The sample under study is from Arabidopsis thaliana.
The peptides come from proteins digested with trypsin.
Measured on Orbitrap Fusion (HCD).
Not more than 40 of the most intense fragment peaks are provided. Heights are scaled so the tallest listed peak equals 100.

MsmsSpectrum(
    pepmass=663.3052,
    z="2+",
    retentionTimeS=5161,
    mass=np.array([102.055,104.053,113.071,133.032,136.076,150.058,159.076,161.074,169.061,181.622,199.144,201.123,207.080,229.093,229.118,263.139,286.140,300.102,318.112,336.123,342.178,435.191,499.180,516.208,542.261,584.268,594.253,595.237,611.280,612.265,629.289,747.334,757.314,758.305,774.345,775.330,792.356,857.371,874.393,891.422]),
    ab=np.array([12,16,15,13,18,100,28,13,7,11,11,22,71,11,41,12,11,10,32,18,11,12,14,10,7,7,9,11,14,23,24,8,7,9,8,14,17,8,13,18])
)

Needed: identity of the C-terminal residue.
The residue is methionine (M).

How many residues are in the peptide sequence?
It has 12 residues.

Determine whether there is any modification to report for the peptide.
No, none.

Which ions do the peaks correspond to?
102.06 immonium E | 104.05 immonium M | 136.08 immonium Y | 150.06 y1 | 159.08 b2 | 199.14 VV internal | 201.12 VE-CO internal | 207.08 y2 | 229.09 NN internal | 229.12 VE internal | 263.14 YV internal | 286.14 VEG internal | 318.11 y3-H2O | 336.12 y3 | 342.18 NNL internal | 435.19 y4 | 499.18 b5-NH3 | 516.21 b5 | 611.28 b6-H2O | 612.27 b6-NH3 | 629.29 b6 | 774.35 b7-H2O | 775.33 b7-NH3 | 792.36 b7 | 874.39 b8-NH3 | 891.42 b8

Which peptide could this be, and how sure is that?
SAENNLYVVEGM - 0.99